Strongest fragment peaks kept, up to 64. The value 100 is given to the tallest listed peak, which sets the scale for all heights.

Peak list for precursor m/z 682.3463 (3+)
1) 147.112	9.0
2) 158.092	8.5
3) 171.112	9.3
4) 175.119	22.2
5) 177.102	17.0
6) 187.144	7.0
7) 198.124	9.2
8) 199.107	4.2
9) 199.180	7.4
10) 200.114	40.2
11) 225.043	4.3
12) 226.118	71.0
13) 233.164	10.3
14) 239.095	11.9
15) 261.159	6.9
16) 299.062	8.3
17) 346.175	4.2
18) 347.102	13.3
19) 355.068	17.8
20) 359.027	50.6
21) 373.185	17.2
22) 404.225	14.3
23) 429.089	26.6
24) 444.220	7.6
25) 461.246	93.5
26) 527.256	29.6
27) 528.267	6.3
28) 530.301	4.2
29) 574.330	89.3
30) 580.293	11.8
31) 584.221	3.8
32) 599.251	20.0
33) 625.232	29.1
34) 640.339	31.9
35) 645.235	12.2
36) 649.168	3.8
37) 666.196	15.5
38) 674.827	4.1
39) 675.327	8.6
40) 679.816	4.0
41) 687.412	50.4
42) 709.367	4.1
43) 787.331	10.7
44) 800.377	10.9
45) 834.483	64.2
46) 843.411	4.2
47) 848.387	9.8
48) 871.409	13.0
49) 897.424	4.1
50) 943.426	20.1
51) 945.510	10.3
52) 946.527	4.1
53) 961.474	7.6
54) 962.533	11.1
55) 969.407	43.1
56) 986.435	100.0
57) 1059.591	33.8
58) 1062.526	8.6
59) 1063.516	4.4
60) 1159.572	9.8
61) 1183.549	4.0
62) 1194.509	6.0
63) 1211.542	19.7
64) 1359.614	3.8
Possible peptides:
#1 (carb)-RPTEIC(cam)ADPQFIIGGATR (confidence 99%)
PTMs: carbamylation on the N-terminus and carbamidomethylation on C6
Elemental formula: C87H141N27O28S
Calculated mass: 2044.0160 Da
Intensity explained: 70%
Cleavages seen: 13 of 17
From protein: Calpain-2 catalytic subunit (CAPN2, P17655)
Position in protein: 77-94
Species: Homo sapiens
Precursor neutral mass: 2044.017 Da
Peak assignments:
1) 147.112	9.0 = n/a
2) 158.092	8.5 = y1-NH3
3) 171.112	9.3 = int IG
4) 175.119	22.2 = y1
5) 177.102	17.0 = n/a
6) 187.144	7.0 = n/a
7) 198.124	9.2 = int PQ-CO
8) 199.107	4.2 = int PT
9) 199.180	7.4 = n/a
10) 200.114	40.2 = b1
11) 225.043	4.3 = n/a
12) 226.118	71.0 = int PQ
13) 233.164	10.3 = int FI-CO
14) 239.095	11.9 = n/a
15) 261.159	6.9 = int FI
16) 299.062	8.3 = n/a
17) 346.175	4.2 = n/a
18) 347.102	13.3 = int C(cam)AD
19) 355.068	17.8 = n/a
20) 359.027	50.6 = n/a
21) 373.185	17.2 = int PQF
22) 404.225	14.3 = y4
23) 429.089	26.6 = n/a
24) 444.220	7.6 = y5-NH3
25) 461.246	93.5 = y5
26) 527.256	29.6 = b4
27) 528.267	6.3 = n/a
28) 530.301	4.2 = y10²⁺
29) 574.330	89.3 = y6
30) 580.293	11.8 = n/a
31) 584.221	3.8 = n/a
32) 599.251	20.0 = n/a
33) 625.232	29.1 = n/a
34) 640.339	31.9 = b5
35) 645.235	12.2 = n/a
36) 649.168	3.8 = n/a
37) 666.196	15.5 = n/a
38) 674.827	4.1 = n/a
39) 675.327	8.6 = n/a
40) 679.816	4.0 = b11²⁺
41) 687.412	50.4 = y7
42) 709.367	4.1 = n/a
43) 787.331	10.7 = n/a
44) 800.377	10.9 = b6
45) 834.483	64.2 = y8
46) 843.411	4.2 = a7
47) 848.387	9.8 = n/a
48) 871.409	13.0 = b7
49) 897.424	4.1 = n/a
50) 943.426	20.1 = n/a
51) 945.510	10.3 = y9-NH3
52) 946.527	4.1 = n/a
53) 961.474	7.6 = n/a
54) 962.533	11.1 = y9
55) 969.407	43.1 = b8-NH3
56) 986.435	100.0 = b8
57) 1059.591	33.8 = y10
58) 1062.526	8.6 = n/a
59) 1063.516	4.4 = n/a
60) 1159.572	9.8 = n/a
61) 1183.549	4.0 = a10
62) 1194.509	6.0 = b10-NH3
63) 1211.542	19.7 = b10
64) 1359.614	3.8 = n/a

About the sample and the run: The sample derives from Homo sapiens. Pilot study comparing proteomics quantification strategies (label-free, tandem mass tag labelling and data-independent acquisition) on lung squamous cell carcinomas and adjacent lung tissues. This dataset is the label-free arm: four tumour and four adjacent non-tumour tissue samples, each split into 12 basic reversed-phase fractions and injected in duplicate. Experimental condition: material: lung tissue; clinical group: lung squamous cell carcinoma tumor; method: label-free LC-MS/MS, Q Exactive, basic reversed-phase fractionation; fraction: bRPLC fraction 11. The peptides come from proteins digested with trypsin. Fragmentation by HCD.